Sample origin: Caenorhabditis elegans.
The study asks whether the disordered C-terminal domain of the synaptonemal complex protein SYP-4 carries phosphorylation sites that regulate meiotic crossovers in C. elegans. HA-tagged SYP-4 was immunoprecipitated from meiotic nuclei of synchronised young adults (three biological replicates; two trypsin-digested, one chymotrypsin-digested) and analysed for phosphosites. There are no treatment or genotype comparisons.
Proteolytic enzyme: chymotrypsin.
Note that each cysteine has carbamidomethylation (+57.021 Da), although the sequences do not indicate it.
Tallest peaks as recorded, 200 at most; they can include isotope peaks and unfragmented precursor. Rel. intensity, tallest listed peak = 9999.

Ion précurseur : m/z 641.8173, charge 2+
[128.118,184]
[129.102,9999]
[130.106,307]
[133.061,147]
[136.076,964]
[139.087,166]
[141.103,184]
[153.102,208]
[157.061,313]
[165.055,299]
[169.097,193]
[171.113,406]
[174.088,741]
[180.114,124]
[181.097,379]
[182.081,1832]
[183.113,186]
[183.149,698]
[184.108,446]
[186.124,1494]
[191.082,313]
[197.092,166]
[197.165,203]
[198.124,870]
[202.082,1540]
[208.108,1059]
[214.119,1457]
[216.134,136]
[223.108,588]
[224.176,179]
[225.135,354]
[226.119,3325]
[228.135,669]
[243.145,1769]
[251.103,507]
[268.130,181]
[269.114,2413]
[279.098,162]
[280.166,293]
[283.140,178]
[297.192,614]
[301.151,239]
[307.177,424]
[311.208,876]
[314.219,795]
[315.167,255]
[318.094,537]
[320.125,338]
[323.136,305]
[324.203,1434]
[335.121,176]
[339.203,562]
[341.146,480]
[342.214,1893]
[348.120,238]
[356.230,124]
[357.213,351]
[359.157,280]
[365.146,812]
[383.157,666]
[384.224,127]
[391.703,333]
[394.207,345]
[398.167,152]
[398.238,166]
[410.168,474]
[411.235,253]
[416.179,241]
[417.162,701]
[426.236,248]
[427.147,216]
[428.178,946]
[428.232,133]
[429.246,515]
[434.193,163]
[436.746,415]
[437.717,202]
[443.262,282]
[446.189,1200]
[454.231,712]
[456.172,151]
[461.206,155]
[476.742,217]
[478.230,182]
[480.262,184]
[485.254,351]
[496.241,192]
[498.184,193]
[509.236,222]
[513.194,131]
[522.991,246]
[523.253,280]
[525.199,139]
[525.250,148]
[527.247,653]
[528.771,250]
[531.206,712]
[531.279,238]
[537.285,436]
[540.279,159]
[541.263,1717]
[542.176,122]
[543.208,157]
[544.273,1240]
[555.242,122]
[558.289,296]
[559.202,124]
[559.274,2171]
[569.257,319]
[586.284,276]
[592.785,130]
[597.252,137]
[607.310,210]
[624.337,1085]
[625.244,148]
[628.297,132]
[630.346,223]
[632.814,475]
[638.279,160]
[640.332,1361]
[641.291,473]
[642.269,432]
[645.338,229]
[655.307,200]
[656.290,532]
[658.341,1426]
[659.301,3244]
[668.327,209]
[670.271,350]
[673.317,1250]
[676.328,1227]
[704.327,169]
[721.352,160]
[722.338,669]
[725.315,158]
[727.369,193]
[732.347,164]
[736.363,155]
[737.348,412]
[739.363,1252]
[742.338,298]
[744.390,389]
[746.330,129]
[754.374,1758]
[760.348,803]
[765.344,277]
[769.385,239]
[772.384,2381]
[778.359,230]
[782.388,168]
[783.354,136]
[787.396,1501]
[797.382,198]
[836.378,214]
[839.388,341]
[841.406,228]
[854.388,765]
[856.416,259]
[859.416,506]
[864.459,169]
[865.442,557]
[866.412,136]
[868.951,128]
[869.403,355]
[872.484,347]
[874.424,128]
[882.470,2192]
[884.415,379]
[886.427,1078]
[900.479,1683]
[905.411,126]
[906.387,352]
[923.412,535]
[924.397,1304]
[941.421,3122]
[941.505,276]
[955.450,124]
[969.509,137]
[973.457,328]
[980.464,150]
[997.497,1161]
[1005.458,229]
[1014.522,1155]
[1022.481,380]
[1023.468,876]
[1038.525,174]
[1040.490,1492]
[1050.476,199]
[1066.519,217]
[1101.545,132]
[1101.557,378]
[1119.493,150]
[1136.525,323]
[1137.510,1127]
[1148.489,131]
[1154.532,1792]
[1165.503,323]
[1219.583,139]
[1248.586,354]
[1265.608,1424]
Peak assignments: [(136.076, "imm Y"), (174.088, "int. NS-28"), (182.081, "y1"), (186.124, "int. NV-28"), (202.082, "int. NS"), (214.119, "int. NV"), (225.135, "b2-18"), (226.119, "b2-17"), (228.135, "int. LN"), (243.145, "b2"), (251.103, "y2-18"), (269.114, "y2"), (283.140, "int. NVS-18"), (301.151, "int. NVS"), (314.219, "a3"), (315.167, "int. LNS"), (318.094, "int. SDD"), (324.203, "b3-18"), (342.214, "b3"), (356.230, "int. KLN"), (357.213, "int. DKL"), (359.157, "int. DDK"), (365.146, "y3-18"), (383.157, "y3"), (411.235, "b4-18"), (416.179, "int. NVSD"), (417.162, "int. VSDD"), (429.246, "b4"), (443.262, "int. KLNS"), (446.189, "int. SDDK"), (478.230, "y4-18"), (496.241, "y4"), (527.247, "b5-17"), (544.273, "b5"), (569.257, "y10-17^2"), (607.310, "y5-17"), (624.337, "y5"), (632.814, "prec-18^2"), (659.301, "b6"), (721.352, "y6-18"), (722.338, "y6-17"), (739.363, "y6"), (769.385, "b7-18"), (787.396, "b7"), (836.378, "y7-18"), (854.388, "y7"), (872.484, "a8"), (882.470, "b8-18"), (900.479, "b8"), (923.412, "y8-18"), (924.397, "y8-17"), (941.421, "y8"), (997.497, "b9-17"), (1014.522, "b9"), (1022.481, "y9-18"), (1023.468, "y9-17"), (1040.490, "y9"), (1101.557, "b10"), (1136.525, "y10-18"), (1137.510, "y10-17"), (1154.532, "y10")]
Peptide matches:
- KNVSDDKLNSY, 99%
Elemental formula: C54H87N15O21
Calculated mass: 1281.6201 Da
Backbone bonds with an ion: 10 of 10
Protein's organism: Caenorhabditis elegans
Precursor neutral mass: 1281.620 Da
Order not shown by the fragments: none